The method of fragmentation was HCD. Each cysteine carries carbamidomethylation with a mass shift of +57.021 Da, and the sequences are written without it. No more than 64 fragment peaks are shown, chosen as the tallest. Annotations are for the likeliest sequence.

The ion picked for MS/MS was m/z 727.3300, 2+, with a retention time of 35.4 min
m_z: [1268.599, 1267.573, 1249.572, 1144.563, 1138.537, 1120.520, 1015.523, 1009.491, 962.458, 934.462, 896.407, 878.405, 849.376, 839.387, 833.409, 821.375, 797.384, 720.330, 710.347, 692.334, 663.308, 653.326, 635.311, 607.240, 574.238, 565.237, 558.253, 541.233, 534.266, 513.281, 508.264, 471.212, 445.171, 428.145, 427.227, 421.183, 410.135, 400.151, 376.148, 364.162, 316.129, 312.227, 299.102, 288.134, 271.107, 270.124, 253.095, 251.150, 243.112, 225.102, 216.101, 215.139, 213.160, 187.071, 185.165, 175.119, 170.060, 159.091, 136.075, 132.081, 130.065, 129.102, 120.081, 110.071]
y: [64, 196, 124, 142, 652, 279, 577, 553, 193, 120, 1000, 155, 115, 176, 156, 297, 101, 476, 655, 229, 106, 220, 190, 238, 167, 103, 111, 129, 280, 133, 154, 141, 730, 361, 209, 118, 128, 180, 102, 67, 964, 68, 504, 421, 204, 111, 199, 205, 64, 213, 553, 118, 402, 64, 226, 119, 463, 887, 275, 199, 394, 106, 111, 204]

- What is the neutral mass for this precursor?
  1452.645 Da, obtained as 2 × (m/z − 1.00728).

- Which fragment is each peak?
  y4 at 427.227, y6 at 653.326, y7 at 710.347, y8 at 839.387, y9 at 896.407, y10 at 1009.491, y11 at 1138.537, y12 at 1267.573, b2 at 316.129, b3 at 445.171, b4 at 558.253, y6-H2O at 635.311, y7-H2O at 692.334, y8-H2O at 821.375, y9-H2O at 878.405, y11-H2O at 1120.520, y12-H2O at 1249.572, a2 at 288.134, int GE at 187.071, int LT at 215.139, int HL at 251.150, int PEH at 364.162, int GPEH at 421.183, H immonium at 110.071, W immonium at 159.091

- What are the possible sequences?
  WEELGEGPEHLTG (prob. 99%)

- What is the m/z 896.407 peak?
  The ion y9 accounts for m/z 896.407: the last 9 residues (GEGPEHLTG), charge 1+.